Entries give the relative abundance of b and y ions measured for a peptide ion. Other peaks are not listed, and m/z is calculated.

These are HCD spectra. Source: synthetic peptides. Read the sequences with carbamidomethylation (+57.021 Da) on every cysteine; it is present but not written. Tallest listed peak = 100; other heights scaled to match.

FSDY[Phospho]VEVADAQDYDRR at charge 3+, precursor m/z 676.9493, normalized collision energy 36
[166.114, 14] y2++; [175.119, 64] y1; [235.108, 16] b2; [305.159, 17] y4++; [331.220, 48] y2; [350.135, 15] b3; [462.220, 100] y7++; [519.734, 20] y8++; [555.252, 47] y9++; [593.164, 10] b4;
[604.786, 58] y10++; [609.310, 15] y4; [669.308, 71] y11++; [718.842, 53] y12++; [840.357, 30] y13++; [897.870, 19] y14++; [923.433, 18] y7; [1109.497, 6] y9

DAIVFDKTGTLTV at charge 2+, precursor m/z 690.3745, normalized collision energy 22
[118.086, 5] y1; [219.134, 78] y2; [300.155, 7] b3; [332.218, 6] y3; [399.224, 58] b4; [490.287, 4] y5; [491.266, 2] y9++; [524.769, 3] b10++; [546.292, 14] b5; [581.311, 8] b11++;
[591.335, 7] y6; [631.835, 31] b12++; [661.319, 8] b6; [719.430, 10] y7; [789.414, 3] b7; [834.457, 30] y8; [890.462, 5] b8; [947.483, 5] b9; [981.525, 100] y9; [1048.531, 13] b10;
[1161.615, 26] b11; [1262.663, 3] b12

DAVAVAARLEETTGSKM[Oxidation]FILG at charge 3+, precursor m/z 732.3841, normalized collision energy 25
[187.071, 26] b2; [189.123, 74] y2; [286.140, 32] b3; [357.177, 32] b4; [456.245, 21] b5; [527.282, 5] b6; [563.299, 5] b11++; [664.346, 5] b13++; [834.935, 5] y15++; [868.460, 16] y8;
[870.453, 26] y16++; [873.938, 26] b17++; [919.988, 21] y17++; [947.472, 74] b18++; [955.506, 32] y18++; [996.547, 11] b10; [1004.014, 100] b19++; [1005.040, 26] y19++; [1125.590, 5] b11

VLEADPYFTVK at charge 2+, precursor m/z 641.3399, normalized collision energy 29
[147.113, 14] y1; [213.160, 51] b2; [246.181, 2] y2; [342.202, 12] b3; [347.229, 9] y3; [377.710, 7] y6++; [413.239, 2] b4; [494.297, 9] y4; [528.266, 3] b5; [754.413, 75] y6;
[869.440, 25] y7; [940.477, 42] y8; [1069.520, 100] y9; [1182.604, 10] y10

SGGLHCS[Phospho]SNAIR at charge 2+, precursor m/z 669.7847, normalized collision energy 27
[175.119, 33] y1; [202.082, 10] b3; [288.203, 13] y2; [315.166, 5] b4; [359.240, 9] y3; [452.225, 55] b5; [473.283, 7] y4; [512.705, 100] y8++; [560.315, 28] y5; [569.247, 12] y9++;
[597.758, 32] y10++; [626.269, 18] y11++; [727.313, 16] y6; [887.344, 32] y7; [980.329, 4] b9; [1024.403, 21] y8; [1051.366, 12] b10; [1164.450, 14] b11

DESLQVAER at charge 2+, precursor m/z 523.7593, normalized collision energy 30
[175.119, 12] y1; [245.077, 68] b2; [301.666, 4] y5++; [304.162, 12] y2; [332.109, 40] b3; [358.208, 3] y6++; [375.199, 47] y3; [401.725, 2] y7++; [445.193, 5] b4; [474.267, 64] y4;
[573.251, 3] b5; [602.326, 100] y5; [672.320, 3] b6; [715.410, 37] y6; [802.442, 100] y7

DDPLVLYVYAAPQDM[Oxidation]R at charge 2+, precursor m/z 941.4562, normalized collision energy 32
[175.119, 17] y1; [231.061, 4] b2; [322.154, 29] y2; [328.114, 85] b3; [437.181, 3] y3; [441.198, 97] b4; [540.266, 100] b5; [653.350, 67] b6; [662.293, 89] y5; [733.330, 70] y6;
[804.367, 42] y7; [816.414, 39] b7; [915.482, 20] b8; [967.430, 83] y8; [1066.499, 48] y9; [1078.546, 7] b9; [1149.583, 3] b10; [1229.562, 57] y10; [1342.646, 50] y11; [1441.714, 4] y12

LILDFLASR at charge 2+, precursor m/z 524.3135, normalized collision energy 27
[227.175, 49] b2; [262.151, 3] y2; [333.188, 8] y3; [340.259, 3] b3; [411.229, 3] y7++; [446.272, 9] y4; [455.286, 3] b4; [467.771, 1] y8++; [593.341, 19] y5; [602.355, 2] b5;
[708.367, 32] y6; [821.452, 100] y7; [934.536, 5] y8